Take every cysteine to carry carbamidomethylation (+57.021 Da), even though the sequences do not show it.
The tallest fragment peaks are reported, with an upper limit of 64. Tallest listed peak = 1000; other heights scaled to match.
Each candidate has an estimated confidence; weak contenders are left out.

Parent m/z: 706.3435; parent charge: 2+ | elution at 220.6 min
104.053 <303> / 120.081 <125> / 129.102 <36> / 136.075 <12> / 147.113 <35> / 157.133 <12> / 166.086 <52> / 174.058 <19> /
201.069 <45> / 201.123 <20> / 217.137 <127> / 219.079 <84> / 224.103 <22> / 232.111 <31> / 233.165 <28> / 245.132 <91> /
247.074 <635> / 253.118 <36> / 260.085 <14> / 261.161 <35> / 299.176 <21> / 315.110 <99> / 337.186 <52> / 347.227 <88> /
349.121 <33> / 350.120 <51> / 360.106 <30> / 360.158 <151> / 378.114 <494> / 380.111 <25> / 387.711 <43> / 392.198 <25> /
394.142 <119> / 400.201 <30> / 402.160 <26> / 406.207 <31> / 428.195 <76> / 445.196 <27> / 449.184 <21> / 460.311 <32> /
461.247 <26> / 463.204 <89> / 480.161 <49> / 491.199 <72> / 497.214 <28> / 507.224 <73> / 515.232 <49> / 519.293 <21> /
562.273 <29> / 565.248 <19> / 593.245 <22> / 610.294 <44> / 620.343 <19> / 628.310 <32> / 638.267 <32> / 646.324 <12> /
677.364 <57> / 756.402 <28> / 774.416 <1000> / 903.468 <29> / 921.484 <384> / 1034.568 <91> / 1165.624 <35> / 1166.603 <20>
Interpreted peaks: 147.113 y(1); 347.227 y(3); 460.311 y(4); 620.343 y(5); 677.364 y(6); 774.416 y(7); 387.711 y(7)^2+; 921.484 y(8); 461.247 y(8)^2+; 1034.568 y(9); 247.074 b(2); 378.114 b(3); 491.199 b(4); 638.267 b(5); 129.102 y(1)-18; 756.402 y(7)-18; 903.468 y(8)-18; 360.106 b(3)-18; 219.079 a(2); 350.120 a(3); 463.204 a(4); 201.123 int. IS; 217.137 int. ML-28; 233.165 int. LF-28; 245.132 int. ML; 261.161 int. LF; 315.110 int. PGC; 360.158 int. DML; 392.198 int. MLF; 428.195 int. PGCI; 507.224 int. DMLF; 628.310 int. PGCISL; 104.053 immonium M; 120.081 immonium F
Top candidate: MDMLFPGCISLK, high
Mods: only the fixed ones
Chemical formula: C62H102N14O17S3
Mass error: +1.1 ppm
Explained intensity: 83%
Protein match: Microtubule-associated protein RP/EB family member 2 (MAPRE2, Q15555)
Measured neutral mass: 1410.672 Da
Residues the ladder does not order: M1-D2, S10-L11

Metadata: Sample origin: Homo sapiens. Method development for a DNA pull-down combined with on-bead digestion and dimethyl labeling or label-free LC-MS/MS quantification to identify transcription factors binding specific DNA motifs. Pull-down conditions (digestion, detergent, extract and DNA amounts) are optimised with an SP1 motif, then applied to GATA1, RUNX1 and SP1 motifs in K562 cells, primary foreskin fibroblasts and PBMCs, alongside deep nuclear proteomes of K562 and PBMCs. Recorded for this sample: material: peripheral blood mononuclear cell nuclear extract; treatment: none (nuclear proteome); extract: nuclear extract, FASP digest; method: label-free, SAX fractionation; fraction: SAX pH 6. Which fragmentation method? HCD.